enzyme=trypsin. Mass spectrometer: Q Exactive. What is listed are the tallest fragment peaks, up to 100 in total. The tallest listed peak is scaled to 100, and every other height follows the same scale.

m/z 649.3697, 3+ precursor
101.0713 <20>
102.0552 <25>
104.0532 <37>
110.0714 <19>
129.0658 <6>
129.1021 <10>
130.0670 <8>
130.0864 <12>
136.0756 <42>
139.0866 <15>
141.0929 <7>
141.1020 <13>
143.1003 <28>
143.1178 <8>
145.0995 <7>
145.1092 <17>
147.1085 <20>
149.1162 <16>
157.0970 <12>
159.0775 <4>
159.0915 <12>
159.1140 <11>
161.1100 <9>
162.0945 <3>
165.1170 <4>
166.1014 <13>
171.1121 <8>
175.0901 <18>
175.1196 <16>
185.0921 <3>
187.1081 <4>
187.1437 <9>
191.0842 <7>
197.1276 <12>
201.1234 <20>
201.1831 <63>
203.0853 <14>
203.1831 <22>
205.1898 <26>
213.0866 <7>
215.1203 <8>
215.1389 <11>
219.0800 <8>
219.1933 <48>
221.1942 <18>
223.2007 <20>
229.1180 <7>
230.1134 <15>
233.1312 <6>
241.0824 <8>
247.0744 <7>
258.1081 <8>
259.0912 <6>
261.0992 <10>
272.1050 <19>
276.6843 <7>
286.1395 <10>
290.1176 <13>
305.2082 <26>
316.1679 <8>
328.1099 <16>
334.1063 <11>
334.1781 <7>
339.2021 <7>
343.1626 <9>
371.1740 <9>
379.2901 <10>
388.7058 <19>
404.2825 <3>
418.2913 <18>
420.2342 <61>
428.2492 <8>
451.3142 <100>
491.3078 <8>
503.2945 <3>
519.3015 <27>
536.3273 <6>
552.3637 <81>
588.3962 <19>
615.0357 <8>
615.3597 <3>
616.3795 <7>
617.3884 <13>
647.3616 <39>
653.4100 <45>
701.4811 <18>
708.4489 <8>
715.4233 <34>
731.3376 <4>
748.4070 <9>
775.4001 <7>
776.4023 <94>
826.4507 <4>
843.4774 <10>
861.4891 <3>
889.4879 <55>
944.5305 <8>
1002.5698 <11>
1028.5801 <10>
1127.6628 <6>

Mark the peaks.
451.3142 [y1], 552.3637 [y2], 276.6843 [y2^2], 715.4233 [y3], 843.4774 [y4], 944.5305 [y5], 420.2342 [b1], 519.3015 [b2], 647.3616 [b3], 776.4023 [b4], 889.4879 [b5], 1002.5698 [b6], 826.4507 [y4-NH3], 491.3078 [a2], 748.4070 [a4], 861.4891 [a5], 101.0713 [Imm-Q], 102.0552 [Imm-E], 136.0756 [Imm-Y], 305.2082 [intact tag]

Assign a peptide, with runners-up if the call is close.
{"[iTRAQ8plex]-DVQELLTQYTK[iTRAQ8plex]": "99%"}